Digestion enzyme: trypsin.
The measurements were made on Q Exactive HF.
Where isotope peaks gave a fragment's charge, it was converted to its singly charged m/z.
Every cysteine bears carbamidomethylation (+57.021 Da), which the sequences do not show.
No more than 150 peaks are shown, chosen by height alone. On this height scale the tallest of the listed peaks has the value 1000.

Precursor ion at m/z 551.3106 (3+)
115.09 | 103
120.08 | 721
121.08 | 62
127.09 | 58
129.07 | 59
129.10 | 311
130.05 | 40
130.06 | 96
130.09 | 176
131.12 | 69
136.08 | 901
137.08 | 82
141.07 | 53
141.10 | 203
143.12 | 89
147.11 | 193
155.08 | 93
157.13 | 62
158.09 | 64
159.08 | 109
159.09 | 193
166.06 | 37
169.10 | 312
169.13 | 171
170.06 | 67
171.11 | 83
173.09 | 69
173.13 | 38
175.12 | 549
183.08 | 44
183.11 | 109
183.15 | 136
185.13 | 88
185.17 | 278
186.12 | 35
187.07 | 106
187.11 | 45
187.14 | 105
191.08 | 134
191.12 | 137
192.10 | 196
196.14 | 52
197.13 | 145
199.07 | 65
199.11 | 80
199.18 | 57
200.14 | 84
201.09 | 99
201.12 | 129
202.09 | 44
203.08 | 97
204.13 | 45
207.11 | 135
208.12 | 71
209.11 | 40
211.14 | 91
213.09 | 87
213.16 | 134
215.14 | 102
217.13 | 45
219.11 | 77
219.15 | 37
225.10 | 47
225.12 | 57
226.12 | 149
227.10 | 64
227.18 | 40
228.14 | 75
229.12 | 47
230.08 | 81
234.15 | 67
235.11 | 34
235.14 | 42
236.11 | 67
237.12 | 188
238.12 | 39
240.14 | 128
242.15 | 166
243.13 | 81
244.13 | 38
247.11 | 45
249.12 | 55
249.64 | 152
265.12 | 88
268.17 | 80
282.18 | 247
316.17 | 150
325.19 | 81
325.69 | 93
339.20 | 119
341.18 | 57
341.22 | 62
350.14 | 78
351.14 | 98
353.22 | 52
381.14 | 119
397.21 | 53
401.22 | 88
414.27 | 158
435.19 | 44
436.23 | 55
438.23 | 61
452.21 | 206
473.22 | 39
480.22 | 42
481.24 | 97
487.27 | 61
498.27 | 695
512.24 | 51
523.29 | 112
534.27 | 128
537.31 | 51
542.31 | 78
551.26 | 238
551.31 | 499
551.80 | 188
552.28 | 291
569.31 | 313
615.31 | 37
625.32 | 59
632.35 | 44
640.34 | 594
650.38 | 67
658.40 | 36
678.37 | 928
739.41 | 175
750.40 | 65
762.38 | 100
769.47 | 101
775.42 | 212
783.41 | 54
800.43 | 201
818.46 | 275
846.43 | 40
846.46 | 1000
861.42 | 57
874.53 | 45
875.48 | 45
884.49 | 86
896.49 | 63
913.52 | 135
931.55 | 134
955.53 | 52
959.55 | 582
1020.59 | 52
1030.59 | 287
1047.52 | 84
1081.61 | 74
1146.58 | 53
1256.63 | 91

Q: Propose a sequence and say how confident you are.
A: LVGNFTPALVAAPPER, probability 99%

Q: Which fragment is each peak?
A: 175.12 y1 | 401.22 y3 | 498.27 y4 | 249.64 y4^2+ | 569.31 y5 | 640.34 y6 | 739.41 y7 | 1020.59 y10 | 213.16 b2 | 632.35 b6 | 800.43 b8 | 913.52 b9 | 158.09 y1-NH3 | 481.24 y4-NH3 | 615.31 b6-NH3 | 896.49 b9-NH3 | 185.17 a2 | 551.31 p^3+ | 240.14 internal AAP | 242.15 internal VAA | 282.18 internal PAL | 339.20 internal VAAP | 120.08 immonium F | 121.08 immonium F M+1